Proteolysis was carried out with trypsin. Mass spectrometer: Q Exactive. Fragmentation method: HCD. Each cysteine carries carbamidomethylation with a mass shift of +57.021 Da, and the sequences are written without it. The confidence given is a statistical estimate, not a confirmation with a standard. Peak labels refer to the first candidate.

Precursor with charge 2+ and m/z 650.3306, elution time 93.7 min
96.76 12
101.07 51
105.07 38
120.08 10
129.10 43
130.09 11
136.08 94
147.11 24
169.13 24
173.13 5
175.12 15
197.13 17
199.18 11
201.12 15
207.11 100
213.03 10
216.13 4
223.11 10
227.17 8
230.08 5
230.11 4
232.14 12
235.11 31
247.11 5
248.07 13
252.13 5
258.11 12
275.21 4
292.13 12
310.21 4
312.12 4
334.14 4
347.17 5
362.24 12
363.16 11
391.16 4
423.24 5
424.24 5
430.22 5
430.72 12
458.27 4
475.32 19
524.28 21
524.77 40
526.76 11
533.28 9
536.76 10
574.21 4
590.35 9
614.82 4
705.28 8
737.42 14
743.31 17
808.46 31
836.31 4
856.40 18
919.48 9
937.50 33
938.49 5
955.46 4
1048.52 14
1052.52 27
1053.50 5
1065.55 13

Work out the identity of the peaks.
147.11 → y1
275.21 → y2
362.24 → y3
475.32 → y4
590.35 → y5
737.42 → y6
808.46 → y7
937.50 → y8
1065.55 → y9
533.28 → y9^2
614.82 → y10^2
235.11 → b2
363.16 → b3
129.10 → y1-18
130.09 → y1-17
919.48 → y8-18
1048.52 → y9-17
524.28 → y9-18^2
524.77 → y9-17^2
207.11 → a2
173.13 → int(LS-28)
201.12 → int(LS)
216.13 → int(SK)
230.11 → int(QE-28)
258.11 → int(QE)
292.13 → int(YQ)
334.14 → int(AFD)
101.07 → Imm-Q
120.08 → Imm-F
136.08 → Imm-Y

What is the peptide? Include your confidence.
AYQEAFDLSKK (firm)

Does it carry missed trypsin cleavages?
After K10; 1 in total.

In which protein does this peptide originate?
14-3-3 domain-containing protein (TRIADDRAFT_63361, B3S468, Trichoplax adhaerens), residues 152 to 162.

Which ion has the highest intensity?
It is a2 at m/z 207.11: the first 2 residues (AY), charge 1+, minus CO.